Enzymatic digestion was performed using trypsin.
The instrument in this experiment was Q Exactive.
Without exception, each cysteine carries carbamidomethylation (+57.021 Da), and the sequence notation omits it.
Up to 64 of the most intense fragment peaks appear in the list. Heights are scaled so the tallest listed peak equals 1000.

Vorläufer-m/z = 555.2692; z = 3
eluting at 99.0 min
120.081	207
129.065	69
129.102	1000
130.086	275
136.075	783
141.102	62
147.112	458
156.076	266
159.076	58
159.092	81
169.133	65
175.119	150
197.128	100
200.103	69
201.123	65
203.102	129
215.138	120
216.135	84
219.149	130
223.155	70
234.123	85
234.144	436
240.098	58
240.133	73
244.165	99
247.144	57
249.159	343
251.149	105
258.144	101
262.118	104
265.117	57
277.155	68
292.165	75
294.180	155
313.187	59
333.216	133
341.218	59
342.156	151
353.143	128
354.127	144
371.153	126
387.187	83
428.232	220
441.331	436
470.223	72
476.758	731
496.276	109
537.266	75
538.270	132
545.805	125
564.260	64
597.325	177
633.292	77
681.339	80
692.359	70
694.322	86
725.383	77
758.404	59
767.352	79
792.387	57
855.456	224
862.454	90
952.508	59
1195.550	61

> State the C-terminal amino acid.
K, that is, lysine.

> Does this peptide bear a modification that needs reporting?
Yes, modified as follows: oxidation on M6.

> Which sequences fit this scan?
LYKEEM(ox)EQTYVSK (high, 99%)

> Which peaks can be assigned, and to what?
129.102 y1-H2O, 136.075 immonium Y, 147.112 y1, 234.144 y2, 249.159 a2, 130.086 y1-NH3, 597.325 y5, 333.216 y3, 496.276 y4, 694.322 y11^2, 216.135 y2-H2O, 387.187 int KEE, 725.383 y6, 277.155 b2, 1195.550 y10-CH4SO

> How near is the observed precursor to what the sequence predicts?
With a calculated m/z of 555.2676, the error comes to +2.8 ppm.

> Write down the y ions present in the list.
y1, y2, y3, y4, y5, y6 and y11.

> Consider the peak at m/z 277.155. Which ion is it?
Peak at m/z 277.155, assigned b2: the first 2 residues (LY), charge 1+.